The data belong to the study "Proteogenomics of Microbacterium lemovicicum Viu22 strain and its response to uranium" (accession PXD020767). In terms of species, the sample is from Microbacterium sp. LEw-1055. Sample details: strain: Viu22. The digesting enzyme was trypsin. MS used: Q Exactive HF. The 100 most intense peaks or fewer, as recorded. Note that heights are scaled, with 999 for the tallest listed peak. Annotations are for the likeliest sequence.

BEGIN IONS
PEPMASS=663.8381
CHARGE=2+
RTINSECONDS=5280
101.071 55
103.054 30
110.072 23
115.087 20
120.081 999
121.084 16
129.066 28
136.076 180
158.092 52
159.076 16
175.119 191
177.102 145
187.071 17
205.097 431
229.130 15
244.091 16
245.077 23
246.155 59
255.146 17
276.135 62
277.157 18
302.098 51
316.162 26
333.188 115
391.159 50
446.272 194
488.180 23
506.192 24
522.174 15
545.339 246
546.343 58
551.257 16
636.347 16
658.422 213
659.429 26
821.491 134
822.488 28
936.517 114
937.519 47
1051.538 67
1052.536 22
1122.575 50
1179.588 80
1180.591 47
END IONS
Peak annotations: 175.119: y1, 246.155: y2, 333.188: y3, 446.272: y4, 545.339: y5, 658.422: y6, 821.491: y7, 936.517: y8, 1051.538: y9, 1122.575: y10, 1179.588: y11, 205.097: b2, 276.135: b3, 391.159: b4, 506.192: b5, 158.092: y1-NH3, 229.130: y2-NH3, 316.162: y3-NH3, 488.180: b5-H2O, 177.102: a2, 101.071: internal GA-CO, 129.066: internal GA, 159.076: internal SA, 187.071: internal AD, 244.091: internal GAD, 302.098: internal ADD, 120.081: immonium F, 136.076: immonium Y, 121.084: immonium F 13C, 546.343: y5 13C, 659.429: y6 13C, 822.488: y7 13C, 937.519: y8 13C, 1052.536: y9 13C, 1180.591: y11 13C
Putative IDs:
* FGADDYLVLSAR [99%]
Mods: none
Theoretical neutral mass: 1325.6616 Da
Share of listed intensity explained: 96%
Observed mass: 1325.662 Da